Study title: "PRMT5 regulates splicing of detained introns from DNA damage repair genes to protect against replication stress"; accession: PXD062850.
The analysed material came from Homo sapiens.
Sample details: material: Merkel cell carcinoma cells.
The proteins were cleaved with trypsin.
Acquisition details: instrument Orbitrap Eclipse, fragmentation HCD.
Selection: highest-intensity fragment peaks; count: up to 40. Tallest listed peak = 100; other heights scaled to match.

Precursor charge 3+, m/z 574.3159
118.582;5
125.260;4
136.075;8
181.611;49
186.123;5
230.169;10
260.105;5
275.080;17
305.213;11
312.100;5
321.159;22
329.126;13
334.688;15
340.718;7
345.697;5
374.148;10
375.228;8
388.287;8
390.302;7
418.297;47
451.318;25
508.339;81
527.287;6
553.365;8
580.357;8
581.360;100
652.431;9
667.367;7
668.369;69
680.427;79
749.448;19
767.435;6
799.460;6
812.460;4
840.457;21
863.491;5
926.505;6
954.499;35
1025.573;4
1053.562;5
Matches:
1. (+304.21)-LYVC(+57.02)NVC(+57.02)GK(+304.21) 0.99
Modified residues: a TMTpro tag on the N-terminus, carbamidomethylation on C4, carbamidomethylation on C7 and a TMTpro tag on K9
Theoretical neutral mass: 1719.9297 Da
Precursor mass error: -2.2 ppm
Share of listed intensity explained: 75%
Cleavages seen: 8 of 8
From protein: Zinc finger protein 623 (ZNF623, O75123)
Position in protein: 178-186
Organism: Homo sapiens
Neutral mass: 1719.926 Da
Annotation:
118.582;5 <n/a>
125.260;4 <n/a>
136.075;8 <imm(Y)>
181.611;49 <n/a>
186.123;5 <n/a>
230.169;10 <n/a>
260.105;5 <internal VC(+57.02)>
275.080;17 <internal C(+57.02)N>
305.213;11 <intact tag>
312.100;5 <n/a>
321.159;22 <n/a>
329.126;13 <n/a>
334.688;15 <y_3++>
340.718;7 <n/a>
345.697;5 <n/a>
374.148;10 <internal VC(+57.02)N>
375.228;8 <n/a>
388.287;8 <n/a>
390.302;7 <a_1+>
418.297;47 <b_1+>
451.318;25 <y_1+>
508.339;81 <y_2+>
527.287;6 <n/a>
553.365;8 <a_2+>
580.357;8 <n/a>
581.360;100 <b_2+>
652.431;9 <a_3+>
667.367;7 <n/a>
668.369;69 <y_3+>
680.427;79 <b_3+>
749.448;19 <n/a>
767.435;6 <y_4+>
799.460;6 <n/a>
812.460;4 <a_4+>
840.457;21 <b_4+>
863.491;5 <n/a>
926.505;6 <a_5+>
954.499;35 <b_5+>
1025.573;4 <a_6+>
1053.562;5 <b_6+>